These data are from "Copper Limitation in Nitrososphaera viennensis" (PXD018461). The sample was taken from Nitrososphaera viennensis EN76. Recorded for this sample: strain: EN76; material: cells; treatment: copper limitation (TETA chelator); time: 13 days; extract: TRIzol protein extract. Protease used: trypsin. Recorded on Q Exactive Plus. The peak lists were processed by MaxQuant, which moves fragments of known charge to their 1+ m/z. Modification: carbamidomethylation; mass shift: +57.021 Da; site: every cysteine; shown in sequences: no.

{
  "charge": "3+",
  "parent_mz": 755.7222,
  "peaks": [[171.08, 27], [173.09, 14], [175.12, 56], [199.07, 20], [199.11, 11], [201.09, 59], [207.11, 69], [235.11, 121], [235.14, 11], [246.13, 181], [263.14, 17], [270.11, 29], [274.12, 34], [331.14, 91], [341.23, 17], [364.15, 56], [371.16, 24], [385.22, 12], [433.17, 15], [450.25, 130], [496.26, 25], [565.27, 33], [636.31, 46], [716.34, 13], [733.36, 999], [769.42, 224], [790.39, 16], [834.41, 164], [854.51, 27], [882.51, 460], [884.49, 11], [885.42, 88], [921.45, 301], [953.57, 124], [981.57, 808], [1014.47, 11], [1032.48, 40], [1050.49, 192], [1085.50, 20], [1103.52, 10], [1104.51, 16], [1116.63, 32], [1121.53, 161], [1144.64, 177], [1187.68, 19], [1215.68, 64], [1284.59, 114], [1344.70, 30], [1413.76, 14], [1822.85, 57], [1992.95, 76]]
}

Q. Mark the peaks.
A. 175.12 (y1 +R) | 450.25 (y3 +QF) | 565.27 (y4 +D) | 636.31 (y5 +A) | 733.36 (y6 +P) | 834.41 (y7 +T) | 921.45 (y8 +S) | 1050.49 (y9 +E) | 1121.53 (y10 +A) | 1284.59 (y11 +Y) | 341.23 (b3 +LAR) | 769.42 (b7) | 385.22 (b7^2) | 882.51 (b8 +L) | 981.57 (b9 +V) | 1144.64 (b10 +Y) | 1215.68 (b11 +A) | 1344.70 (b12 +E) | 716.34 (y6-NH3) | 1032.48 (y9-H2O) | 1103.52 (y10-H2O) | 1104.51 (y10-NH3) | 854.51 (a8) | 953.57 (a9) | 1187.68 (a11) | 173.09 (AE-CO internal) | 199.11 (PT internal) | 201.09 (AE internal) | 207.11 (YA-CO internal) | 235.11 (YA internal) | 235.14 (VY-CO internal) | 263.14 (VY internal) | 364.15 (YAE internal)

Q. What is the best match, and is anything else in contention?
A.
- LARPTTELVYAESTPADQFR | high

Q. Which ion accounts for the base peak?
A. The peak at m/z 733.36 comes from y6, that is, the last 6 residues (PADQFR), charge 1+.